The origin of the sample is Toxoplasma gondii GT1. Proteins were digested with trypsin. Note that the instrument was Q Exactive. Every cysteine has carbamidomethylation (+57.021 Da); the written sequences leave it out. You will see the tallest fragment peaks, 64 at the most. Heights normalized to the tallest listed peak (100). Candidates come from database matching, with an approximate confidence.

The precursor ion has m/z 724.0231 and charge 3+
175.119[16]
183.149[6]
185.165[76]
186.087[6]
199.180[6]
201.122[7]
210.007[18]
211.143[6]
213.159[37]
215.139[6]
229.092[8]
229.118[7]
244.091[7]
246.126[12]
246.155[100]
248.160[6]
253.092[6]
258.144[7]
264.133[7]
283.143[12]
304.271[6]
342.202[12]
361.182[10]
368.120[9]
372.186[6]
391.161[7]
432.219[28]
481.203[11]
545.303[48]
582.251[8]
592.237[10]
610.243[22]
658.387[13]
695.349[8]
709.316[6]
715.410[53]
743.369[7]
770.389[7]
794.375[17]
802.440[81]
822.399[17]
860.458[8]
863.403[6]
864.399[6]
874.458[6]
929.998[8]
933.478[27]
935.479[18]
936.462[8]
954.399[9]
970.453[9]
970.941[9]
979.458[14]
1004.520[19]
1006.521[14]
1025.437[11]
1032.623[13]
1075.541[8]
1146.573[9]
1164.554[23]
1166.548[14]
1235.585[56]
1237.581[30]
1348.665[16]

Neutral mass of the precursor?
2169.047 Da, obtained as 3 × (m/z − 1.00728).

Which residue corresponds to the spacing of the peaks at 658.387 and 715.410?
Peak-to-peak difference 57.023; matches glycine (G), residue mass 57.021.

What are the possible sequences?
IVEIDDHIACAMSGLIADAR, very strong

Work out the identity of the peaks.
{"246.155": "y2", "802.440": "y8", "185.165": "a2", "1235.585": "y12", "715.410": "y7", "545.303": "y5", "213.159": "b2", "1237.581": "b11", "432.219": "y4", "933.478": "y9", "1164.554": "y11", "1004.520": "y10", "935.479": "b8", "822.399": "b7", "1348.665": "y13", "175.119": "y1", "979.458": "y18 2+", "1006.521": "b9", "1166.548": "b10", "658.387": "y6", "342.202": "b3", "481.203": "int IDDH", "361.182": "y3", "970.941": "y18-NH3 2+", "970.453": "y18-H2O 2+", "368.120": "int DDH", "201.122": "int VE-CO", "229.118": "int VE", "743.369": "y14 2+", "258.144": "int SGL", "253.092": "int DH"}